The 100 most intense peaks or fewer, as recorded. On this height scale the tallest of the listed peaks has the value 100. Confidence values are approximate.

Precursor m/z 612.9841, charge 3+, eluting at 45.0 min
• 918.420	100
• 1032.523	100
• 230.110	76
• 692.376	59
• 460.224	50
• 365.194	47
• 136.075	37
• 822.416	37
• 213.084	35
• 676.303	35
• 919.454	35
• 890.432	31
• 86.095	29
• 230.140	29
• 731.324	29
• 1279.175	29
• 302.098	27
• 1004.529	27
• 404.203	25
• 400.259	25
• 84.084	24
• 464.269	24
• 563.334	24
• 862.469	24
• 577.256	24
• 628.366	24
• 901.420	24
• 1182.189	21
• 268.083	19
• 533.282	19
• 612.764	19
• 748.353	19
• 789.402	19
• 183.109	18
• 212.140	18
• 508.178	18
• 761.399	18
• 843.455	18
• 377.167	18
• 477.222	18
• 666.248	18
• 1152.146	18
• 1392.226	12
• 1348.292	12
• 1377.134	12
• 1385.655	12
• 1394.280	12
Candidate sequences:
1) IIDRFESNGLEVVAM(ox)K (confidence 90%)
Elemental formula: C80H133N21O26S | Error: -8.0 ppm | Explained intensity: 32% | Backbone bonds with an ion: 7 of 15 | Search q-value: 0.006 | Protein match: Nucleoside diphosphate kinase (ndk, P56075) | Position in protein: 22-37 | Taxon: Helicobacter pylori | Precursor neutral mass: 1835.930 Da | Stretches of unproven order: I1-D3, R4-N8, A14-K16
Peak labels:
- 1032.523: b9
- 692.376: y6
- 365.194: y3
- 86.095: Imm-L/I
- 1004.529: a9
- 400.259: y4-CH4SO
- 84.084: Imm-K-NH3
- 464.269: y4
- 563.334: y5
- 862.469: y8
- 628.366: b5-NH3
- 748.353: y13²⁺
- 843.455: b7-H2O

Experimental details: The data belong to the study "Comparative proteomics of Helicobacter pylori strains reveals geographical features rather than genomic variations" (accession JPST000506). Sample details: organism: Helicobacter pylori. Protein digestion was performed with trypsin.